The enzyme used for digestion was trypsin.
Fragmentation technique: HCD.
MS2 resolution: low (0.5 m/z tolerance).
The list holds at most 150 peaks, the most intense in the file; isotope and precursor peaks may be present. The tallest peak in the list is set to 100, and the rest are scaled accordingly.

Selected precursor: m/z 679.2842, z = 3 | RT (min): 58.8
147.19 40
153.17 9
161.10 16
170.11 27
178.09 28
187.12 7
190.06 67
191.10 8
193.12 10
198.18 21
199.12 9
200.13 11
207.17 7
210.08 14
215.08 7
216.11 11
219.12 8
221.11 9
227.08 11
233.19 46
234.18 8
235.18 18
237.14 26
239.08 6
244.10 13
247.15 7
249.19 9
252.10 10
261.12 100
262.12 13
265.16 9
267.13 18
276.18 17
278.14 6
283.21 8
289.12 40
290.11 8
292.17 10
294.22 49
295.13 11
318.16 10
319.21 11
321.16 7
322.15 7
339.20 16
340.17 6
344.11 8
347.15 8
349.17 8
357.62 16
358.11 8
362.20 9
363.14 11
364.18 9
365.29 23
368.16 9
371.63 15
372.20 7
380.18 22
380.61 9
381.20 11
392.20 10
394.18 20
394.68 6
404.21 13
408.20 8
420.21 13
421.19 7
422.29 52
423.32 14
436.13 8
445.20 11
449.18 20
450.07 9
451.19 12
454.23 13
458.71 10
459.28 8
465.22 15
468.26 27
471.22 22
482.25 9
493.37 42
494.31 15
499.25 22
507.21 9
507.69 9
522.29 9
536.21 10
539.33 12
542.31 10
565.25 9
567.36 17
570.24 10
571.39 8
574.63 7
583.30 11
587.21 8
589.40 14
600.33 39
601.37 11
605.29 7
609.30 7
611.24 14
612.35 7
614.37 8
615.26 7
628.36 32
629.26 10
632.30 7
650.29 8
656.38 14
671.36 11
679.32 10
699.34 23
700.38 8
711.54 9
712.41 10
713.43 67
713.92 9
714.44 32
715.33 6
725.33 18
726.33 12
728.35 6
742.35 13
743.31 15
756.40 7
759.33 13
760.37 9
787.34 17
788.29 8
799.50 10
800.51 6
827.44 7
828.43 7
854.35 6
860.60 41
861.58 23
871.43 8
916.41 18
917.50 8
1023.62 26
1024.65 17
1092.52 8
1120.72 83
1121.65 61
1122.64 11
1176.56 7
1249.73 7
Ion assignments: 147.19 = y1, 294.22 = y2, 365.29 = y3, 422.29 = y4, 493.37 = y5, 656.38 = y6, 713.43 = y7, 860.60 = y8, 1023.62 = y9, 1120.72 = y10, 1249.73 = y11, 289.12 = b2, 449.18 = b3, 536.21 = b4, 650.29 = b5, 787.34 = b6, 394.18 = b6²⁺, 916.41 = b7, 458.71 = b7²⁺, 507.21 = b8²⁺, 1176.56 = b9, 632.30 = b5-H2O, 827.44 = b14-H2O²⁺, 190.06 = a1, 261.12 = a2, 759.33 = a6, 423.32 = y4 13C, 494.31 = y5 13C, 788.29 = b6 13C, 861.58 = y8 13C, 917.50 = b7 13C, 1024.65 = y9 13C, 1121.65 = y10 13C
First choice: [Carbamidomethyl]-C[Carbamidomethyl]AC[Carbamidomethyl]SNHEPYFGYAGAFK, probability 70%
Observed mass: 2034.831 Da